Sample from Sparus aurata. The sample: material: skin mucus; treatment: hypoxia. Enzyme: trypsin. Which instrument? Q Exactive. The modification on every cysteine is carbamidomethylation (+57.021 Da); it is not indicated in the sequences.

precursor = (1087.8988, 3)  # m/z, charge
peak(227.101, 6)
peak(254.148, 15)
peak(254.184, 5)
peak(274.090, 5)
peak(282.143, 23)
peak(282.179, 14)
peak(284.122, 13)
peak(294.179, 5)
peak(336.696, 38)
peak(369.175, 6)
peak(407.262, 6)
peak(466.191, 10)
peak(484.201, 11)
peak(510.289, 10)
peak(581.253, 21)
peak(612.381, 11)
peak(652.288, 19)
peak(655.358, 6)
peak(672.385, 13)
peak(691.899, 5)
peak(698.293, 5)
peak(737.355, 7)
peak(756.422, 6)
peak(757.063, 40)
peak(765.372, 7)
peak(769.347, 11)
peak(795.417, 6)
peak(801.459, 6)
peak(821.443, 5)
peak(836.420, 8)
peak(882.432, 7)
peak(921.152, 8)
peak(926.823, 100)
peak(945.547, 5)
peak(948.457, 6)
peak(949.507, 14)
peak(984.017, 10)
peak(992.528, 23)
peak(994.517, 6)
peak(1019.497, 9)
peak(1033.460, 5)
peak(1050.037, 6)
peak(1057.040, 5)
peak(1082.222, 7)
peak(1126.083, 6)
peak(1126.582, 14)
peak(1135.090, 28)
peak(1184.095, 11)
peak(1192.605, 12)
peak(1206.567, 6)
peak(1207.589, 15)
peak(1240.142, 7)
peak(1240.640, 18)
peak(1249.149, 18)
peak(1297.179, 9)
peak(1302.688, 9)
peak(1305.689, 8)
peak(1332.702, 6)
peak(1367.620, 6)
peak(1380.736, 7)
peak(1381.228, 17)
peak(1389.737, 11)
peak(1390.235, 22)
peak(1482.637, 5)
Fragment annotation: 254.148 [a(3)]; 282.143 [b(3)]; 282.179 [PAI internal]; 284.122 [DPA internal]; 336.696 [y(5)++]; 369.175 [b(4)]; 466.191 [b(5)-H2O]; 484.201 [b(5)]; 510.289 [PAILD internal]; 581.253 [b(6)]; 652.288 [b(7)]; 655.358 [y(5)-NH3]; 672.385 [y(5)]; 691.899 [y(11)++]; 756.422 [y(12)++]; 765.372 [b(8)]; 984.017 [y(16)-NH3++]; 992.528 [y(16)++]; 1050.037 [y(17)++]; 1082.222 [parent-NH3+++]; 1126.083 [y(19)-H2O++]; 1126.582 [y(19)-NH3++]; 1135.090 [y(19)++]; 1184.095 [y(20)-NH3++]; 1192.605 [y(20)++]; 1240.142 [y(21)-H2O++]; 1240.640 [y(21)-NH3++]; 1249.149 [y(21)++]; 1297.179 [y(22)-NH3++]; 1305.689 [y(22)++]; 1332.702 [y(23)-NH3++]; 1380.736 [y(24)-H2O++]; 1381.228 [y(24)-NH3++]; 1389.737 [y(24)++]; 1390.235 [y(24)++ 13C]
Peptide call: (-17.03)-QAVSDPAILDGLDLTEEERNVLIDNINRR - 90%
PTMs: cyclisation to pyroglutamate on the N-terminus; Elemental formula: C138H229N41O50; Theoretical neutral mass: 3260.6637 Da; Error: +3.3 ppm; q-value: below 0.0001; Source protein: Eukaryotic translation initiation factor 2 subunit 1 (EIF2S1, A0A671U9T7); Residues: 155-183; Taxon: Sparus aurata; Measured neutral mass: 3260.675 Da